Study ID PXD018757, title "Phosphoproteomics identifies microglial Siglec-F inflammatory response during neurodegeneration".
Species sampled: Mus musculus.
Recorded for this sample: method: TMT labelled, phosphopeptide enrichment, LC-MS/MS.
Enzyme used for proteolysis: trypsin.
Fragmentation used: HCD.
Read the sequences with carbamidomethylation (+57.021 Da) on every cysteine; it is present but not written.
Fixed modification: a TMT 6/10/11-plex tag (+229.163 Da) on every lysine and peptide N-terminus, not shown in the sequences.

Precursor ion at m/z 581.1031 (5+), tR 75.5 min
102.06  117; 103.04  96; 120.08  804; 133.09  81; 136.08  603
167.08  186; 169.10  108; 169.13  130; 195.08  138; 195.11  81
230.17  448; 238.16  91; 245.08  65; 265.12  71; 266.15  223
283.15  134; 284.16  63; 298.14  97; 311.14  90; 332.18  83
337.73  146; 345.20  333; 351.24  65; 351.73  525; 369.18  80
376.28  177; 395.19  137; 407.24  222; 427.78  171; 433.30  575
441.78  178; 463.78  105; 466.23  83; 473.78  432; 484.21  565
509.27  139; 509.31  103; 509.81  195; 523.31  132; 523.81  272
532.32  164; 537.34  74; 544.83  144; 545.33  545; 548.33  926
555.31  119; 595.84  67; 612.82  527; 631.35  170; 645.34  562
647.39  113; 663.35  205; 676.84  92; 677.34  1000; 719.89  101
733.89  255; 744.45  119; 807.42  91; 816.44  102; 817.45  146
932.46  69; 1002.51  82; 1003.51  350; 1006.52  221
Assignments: 376.28 is y1, 433.30 is y2, 548.33 is y3, 647.39 is y4, 744.45 is y5, 345.20 is b1, 351.73 is b2 2+, 473.78 is b4 2+, 555.31 is b5 2+, 612.82 is b6 2+, 677.34 is b7 2+, 733.89 is b8 2+, 807.42 is b9 2+, 266.15 is y3-NH3 2+, 407.24 is y6-H3PO4 2+, 1006.52 is y7-H2O, 463.78 is y7-H3PO4 2+, 595.84 is y9-H3PO4 2+, 245.08 is DE internal, 265.12 is YT internal, 283.15 is FY-CO internal, 311.14 is FY internal, 369.18 is PVDG internal, 102.06 is immonium E, 120.08 is immonium F, 136.08 is immonium Y, 230.17 is tag ion
Possible sequences:
1. DKPM[+15.9949]YDEIFYTLS[+79.9663]PVDGK, probability 95%
Elemental formula: C121[13C]12H205N23[15N]3O41PS
Calculated monoisotopic mass: 2900.4528 Da
Error: +9.1 ppm
Intensity explained: 58%
Backbone bonds with an ion: 13 of 17
Species: Mus musculus
Stretches of unproven order: P3-M4, Y10-S13